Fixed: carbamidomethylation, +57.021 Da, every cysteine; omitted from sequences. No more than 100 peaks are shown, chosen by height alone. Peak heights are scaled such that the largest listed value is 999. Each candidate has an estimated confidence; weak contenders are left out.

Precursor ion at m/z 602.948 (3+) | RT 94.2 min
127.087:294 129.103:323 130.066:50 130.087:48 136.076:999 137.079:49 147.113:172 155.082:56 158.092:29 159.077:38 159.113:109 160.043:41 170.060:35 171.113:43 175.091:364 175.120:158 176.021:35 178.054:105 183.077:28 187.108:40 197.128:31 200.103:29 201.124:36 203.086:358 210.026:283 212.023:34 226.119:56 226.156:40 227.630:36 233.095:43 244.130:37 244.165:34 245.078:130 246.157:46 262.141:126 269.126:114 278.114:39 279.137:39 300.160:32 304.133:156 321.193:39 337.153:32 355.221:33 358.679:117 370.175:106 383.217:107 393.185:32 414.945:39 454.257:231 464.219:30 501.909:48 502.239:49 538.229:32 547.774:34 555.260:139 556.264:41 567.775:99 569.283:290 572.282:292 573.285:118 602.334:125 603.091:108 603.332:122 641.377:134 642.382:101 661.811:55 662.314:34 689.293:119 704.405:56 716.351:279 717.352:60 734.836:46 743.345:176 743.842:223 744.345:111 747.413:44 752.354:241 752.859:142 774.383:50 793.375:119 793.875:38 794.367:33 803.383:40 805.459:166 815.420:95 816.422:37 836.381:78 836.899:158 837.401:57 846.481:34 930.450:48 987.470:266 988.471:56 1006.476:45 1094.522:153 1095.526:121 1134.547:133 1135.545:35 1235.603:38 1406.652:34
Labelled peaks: 175.12 y1, 246.16 y2, 383.22 y3, 454.26 y4, 227.63 y4++, 569.28 y5, 716.35 y6, 358.68 y6++, 815.42 y7, 930.45 y8, 987.47 y9, 1134.55 y10, 567.78 y10++, 1406.65 y13, 752.35 y14++, 501.91 y14+++, 203.09 b2, 304.13 b3, 158.09 y1-NH3, 743.35 y14-H2O++, 743.84 y14-NH3++, 794.37 y15-NH3++, 175.09 a2, 269.13 internal-PGN, 370.18 internal-TPGN, 502.24 y14+++ M+1, 717.35 y6 M+1, 744.35 y14-NH3++ M+1, 752.86 y14++ M+1, 816.42 y7 M+1, 988.47 y9 M+1, 1135.55 y10 M+1
Putative peptide: AMTPGNTFGDVFDAHAR
Certainty: 99%
Close rivals: nothing close
Modifications: none | Explained intensity: 40% | Bond coverage: 13 of 16 | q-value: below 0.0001 | Precursor neutral mass: 1805.822 Da | Order not shown by the fragments: A1-M2, G5-T7
Apparently also in the isolation window: KASGNNYSVYNNPKFEEAMDK/4 at m/z 602.28, with 147.11 y1, 262.14 y2, 393.19 y3, 464.22 y4, 572.28 b6, 1094.52 y9

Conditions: Protein cleavage by trypsin. Instrument | Q Exactive.